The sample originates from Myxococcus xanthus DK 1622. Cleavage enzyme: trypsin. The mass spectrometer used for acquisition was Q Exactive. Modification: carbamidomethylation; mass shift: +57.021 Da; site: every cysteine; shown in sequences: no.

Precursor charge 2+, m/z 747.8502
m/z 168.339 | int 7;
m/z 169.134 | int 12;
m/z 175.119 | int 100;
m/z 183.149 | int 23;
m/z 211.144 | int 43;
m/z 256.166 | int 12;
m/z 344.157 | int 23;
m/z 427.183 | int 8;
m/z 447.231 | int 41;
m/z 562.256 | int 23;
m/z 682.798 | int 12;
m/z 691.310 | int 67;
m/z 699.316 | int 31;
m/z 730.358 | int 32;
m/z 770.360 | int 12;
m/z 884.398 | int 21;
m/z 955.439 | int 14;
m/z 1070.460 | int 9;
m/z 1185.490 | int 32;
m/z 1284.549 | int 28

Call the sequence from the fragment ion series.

From precursor m/z 747.8502 and charge 2+, the neutral mass comes to 1493.686 Da.

y-ion ladder, read starting at the C-terminus, from H2O plus a proton (19.018):
y1 175.119: +156.101 = R
y? 447.231: +272.112 = a gap of unknown composition
y? 562.256: +115.025 = D
y? 699.316: +137.060 = H
y? 770.360: +71.044 = A
y? 884.398: +114.038 = N
y? 955.439: +71.041 = A
y? 1070.460: +115.021 = D
y? 1185.490: +115.030 = D
y? 1284.549: +99.059 = V
Delta mass, final y ion to intact peptide (MH+): 210.14 = a mass that would fit L/I + P

These steps get as far as [210.14 Da]VDDANAHD[272.112 Da]R, leaving the gaps open.

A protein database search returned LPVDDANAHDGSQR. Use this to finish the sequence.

210.14 Da is LP, whose residues add up to 210.137.
272.112 Da is GSQ, whose residues add up to 272.112.
The whole peptide comes to 1493.686 Da, against 1493.686 measured.

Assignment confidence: 99%
Interpreted peaks: y1+ 175.12, y13++ 691.31, b2+ 211.14, y4+ 447.23, y11+ 1185.49, y6+ 699.32, y12+ 1284.55, y5+ 562.26, a2+ 183.15, y8+ 884.40, y9+ 955.44, y7+ 770.36, y13-NH3++ 682.80, y10+ 1070.46, int PVDD 427.18